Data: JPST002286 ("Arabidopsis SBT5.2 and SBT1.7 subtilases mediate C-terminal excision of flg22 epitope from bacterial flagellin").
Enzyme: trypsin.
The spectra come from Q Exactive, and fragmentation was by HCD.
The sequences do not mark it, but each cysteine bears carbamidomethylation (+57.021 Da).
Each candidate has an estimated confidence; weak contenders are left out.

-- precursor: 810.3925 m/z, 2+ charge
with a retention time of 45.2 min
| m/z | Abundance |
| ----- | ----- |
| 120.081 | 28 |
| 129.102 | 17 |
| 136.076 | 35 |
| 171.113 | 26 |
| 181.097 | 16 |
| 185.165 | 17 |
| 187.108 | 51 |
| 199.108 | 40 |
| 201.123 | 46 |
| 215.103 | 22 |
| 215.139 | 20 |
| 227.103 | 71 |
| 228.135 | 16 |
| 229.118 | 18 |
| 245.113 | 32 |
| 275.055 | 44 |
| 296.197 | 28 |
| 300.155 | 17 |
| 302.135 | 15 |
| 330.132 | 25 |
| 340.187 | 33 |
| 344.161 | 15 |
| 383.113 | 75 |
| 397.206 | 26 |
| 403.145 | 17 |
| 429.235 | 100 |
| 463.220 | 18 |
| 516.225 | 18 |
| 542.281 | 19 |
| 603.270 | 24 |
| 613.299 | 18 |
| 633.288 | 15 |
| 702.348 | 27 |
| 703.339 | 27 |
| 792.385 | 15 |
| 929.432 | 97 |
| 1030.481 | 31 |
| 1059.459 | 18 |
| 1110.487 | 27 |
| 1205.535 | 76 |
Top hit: ISLTPAEIEECETK
Confidence in the match: 0.60
Marked peaks:
mz,ion
1205.535,y10
201.123,b2
296.197,b3-H2O
603.270,y10(2+)
129.102,y1-H2O